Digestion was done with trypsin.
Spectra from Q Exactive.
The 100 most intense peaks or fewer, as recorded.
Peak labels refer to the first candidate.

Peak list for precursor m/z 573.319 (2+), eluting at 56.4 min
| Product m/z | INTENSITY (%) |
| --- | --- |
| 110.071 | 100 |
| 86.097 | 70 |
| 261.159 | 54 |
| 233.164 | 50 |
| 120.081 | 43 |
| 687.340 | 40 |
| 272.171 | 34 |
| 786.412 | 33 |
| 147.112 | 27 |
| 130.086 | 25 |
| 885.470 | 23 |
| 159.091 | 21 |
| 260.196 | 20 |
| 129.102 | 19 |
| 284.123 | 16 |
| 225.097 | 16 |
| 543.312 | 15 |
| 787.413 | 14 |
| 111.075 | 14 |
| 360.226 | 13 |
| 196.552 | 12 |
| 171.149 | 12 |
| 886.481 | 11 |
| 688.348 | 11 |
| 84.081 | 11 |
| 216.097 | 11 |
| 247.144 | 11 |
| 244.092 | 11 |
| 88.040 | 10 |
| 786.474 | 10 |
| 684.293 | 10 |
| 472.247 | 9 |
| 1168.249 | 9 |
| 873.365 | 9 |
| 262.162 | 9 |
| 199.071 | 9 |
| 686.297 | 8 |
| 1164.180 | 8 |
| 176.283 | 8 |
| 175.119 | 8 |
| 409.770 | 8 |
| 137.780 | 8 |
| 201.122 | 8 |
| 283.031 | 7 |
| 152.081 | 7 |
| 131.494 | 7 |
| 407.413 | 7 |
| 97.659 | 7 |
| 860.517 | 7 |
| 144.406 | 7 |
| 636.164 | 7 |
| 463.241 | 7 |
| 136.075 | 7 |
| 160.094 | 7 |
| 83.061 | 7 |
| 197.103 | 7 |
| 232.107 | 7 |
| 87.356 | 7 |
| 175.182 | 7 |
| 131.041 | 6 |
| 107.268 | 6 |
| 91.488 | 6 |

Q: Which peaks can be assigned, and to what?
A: 175.119 -> y1 +R; 272.171 -> y2 +P; 472.247 -> y4 +AE; 687.340 -> y6 +SQ; 786.412 -> y7 +V; 885.470 -> y8 +V; 261.159 -> b2 +IF; 360.226 -> b3 +V; 233.164 -> a2; 216.097 -> int SQ; 247.144 -> int FV; 86.097 -> imm. L/I; 120.081 -> imm. F; 262.162 -> b2+i; 688.348 -> y6+i; 787.413 -> y7+i; 886.481 -> y8+i

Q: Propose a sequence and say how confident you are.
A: IFVVSQAEPR
Estimated probability: 0.99

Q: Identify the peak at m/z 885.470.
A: m/z 885.470, ion y8, the last 8 residues (VVSQAEPR), charge 1+.

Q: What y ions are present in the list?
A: y1, y2, y4, y6, y7 and y8.

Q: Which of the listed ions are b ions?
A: b2 and b3.

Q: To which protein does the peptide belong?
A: Aspartate--tRNA ligase, cytoplasmic (DARS1, A0A671XKG4), residues 172 to 181.